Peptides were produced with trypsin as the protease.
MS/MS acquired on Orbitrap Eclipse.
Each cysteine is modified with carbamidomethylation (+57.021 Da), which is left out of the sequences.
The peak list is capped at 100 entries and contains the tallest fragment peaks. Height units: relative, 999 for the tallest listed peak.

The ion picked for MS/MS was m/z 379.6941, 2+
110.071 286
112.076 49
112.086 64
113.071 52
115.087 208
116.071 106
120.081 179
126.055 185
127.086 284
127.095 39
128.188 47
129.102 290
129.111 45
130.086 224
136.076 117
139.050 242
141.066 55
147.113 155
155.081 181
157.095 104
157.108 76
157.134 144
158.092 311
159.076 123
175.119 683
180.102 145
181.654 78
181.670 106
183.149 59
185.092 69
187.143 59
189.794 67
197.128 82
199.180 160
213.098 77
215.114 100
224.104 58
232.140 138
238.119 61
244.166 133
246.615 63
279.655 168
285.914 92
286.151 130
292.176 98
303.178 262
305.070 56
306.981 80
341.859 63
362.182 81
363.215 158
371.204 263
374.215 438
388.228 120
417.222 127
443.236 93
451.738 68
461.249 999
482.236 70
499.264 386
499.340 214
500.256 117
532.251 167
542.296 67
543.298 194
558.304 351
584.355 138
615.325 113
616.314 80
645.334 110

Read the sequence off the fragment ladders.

The precursor sits at m/z 379.6941 with charge 2+, so the neutral mass is 757.374 Da.

With water plus a proton (19.018) as the starting point, the y ladder from the C-terminus reads:
y1 175.119: +156.101 = R
y2 232.140: +57.021 = G
y3 303.178: +71.038 = A
y4 374.215: +71.037 = A
y5 461.249: +87.034 = S
y6 558.304: +97.055 = P
y7 615.325: +57.021 = G
Remainder from the last y ion to MH+: 143.06 = T with the terminal +42.01

Match: (ac)-TGPSAAGR, calculated mass 757.372 Da.

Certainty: confident, 99%
Peak identities: [(112.086, "R-NH3 immonium"), (116.071, "a1"), (157.108, "y1-H2O"), (158.092, "y1-NH3"), (175.119, "y1"), (215.114, "y2-NH3"), (232.140, "y2"), (279.655, "y6²⁺"), (286.151, "y3-NH3"), (303.178, "y3"), (374.215, "y4"), (443.236, "y5-H2O"), (461.249, "y5"), (558.304, "y6"), (615.325, "y7")]